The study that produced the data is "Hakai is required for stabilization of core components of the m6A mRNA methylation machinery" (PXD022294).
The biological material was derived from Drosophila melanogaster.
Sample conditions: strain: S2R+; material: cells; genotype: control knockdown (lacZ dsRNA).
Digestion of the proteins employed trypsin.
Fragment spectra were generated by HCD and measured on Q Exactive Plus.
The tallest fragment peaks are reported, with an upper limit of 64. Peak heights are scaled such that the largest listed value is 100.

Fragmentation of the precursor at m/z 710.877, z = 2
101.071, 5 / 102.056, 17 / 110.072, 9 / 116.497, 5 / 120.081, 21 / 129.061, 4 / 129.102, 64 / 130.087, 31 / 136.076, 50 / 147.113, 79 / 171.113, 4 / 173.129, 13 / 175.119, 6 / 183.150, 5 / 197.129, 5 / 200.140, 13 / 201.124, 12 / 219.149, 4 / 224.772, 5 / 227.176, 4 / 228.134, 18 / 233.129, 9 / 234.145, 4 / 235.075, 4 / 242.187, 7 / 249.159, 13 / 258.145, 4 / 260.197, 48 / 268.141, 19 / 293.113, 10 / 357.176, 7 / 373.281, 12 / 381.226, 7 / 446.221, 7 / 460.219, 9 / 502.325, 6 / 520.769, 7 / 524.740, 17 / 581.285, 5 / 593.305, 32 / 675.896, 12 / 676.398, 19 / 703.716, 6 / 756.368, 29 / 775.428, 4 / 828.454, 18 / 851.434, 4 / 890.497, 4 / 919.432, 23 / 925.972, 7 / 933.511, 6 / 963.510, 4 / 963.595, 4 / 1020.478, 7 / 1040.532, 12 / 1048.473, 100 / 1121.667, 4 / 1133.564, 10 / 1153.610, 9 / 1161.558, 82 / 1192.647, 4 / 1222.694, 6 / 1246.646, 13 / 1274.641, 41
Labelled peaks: b8 (1048.473) | b9 (1161.558) | y1 (147.113) | y1-18 (129.102) | Imm-Y (136.076) | y2 (260.197) | b10 (1274.641) | b5 (593.305) | y1-17 (130.087) | b6 (756.368) | b7 (919.432) | b2 (268.141) | y6 (828.454) | b8^2 (524.740) | Imm-E (102.056) | a10 (1246.646) | y3 (373.281) | y8 (1040.532) | internal YE (293.113) | a9 (1133.564) | b7^2 (460.219) | y9 (1153.610) | a8 (1020.478) | y8^2 (520.769) | b3 (381.226) | y2-18 (242.187) | y4 (502.325) | Imm-Q (101.071) | b9^2 (581.285) | internal II (227.176)
Proposed sequence: [Gln->pyro-Glu]-QRLPDYYEIIK - very high
Mods: cyclisation to pyroglutamate on the N-terminus; Formula: C67H101N15O19; Taxon: Drosophila melanogaster; Neutral mass: 1419.739 Da; Order not shown by the fragments: Q1-R2, P4-D5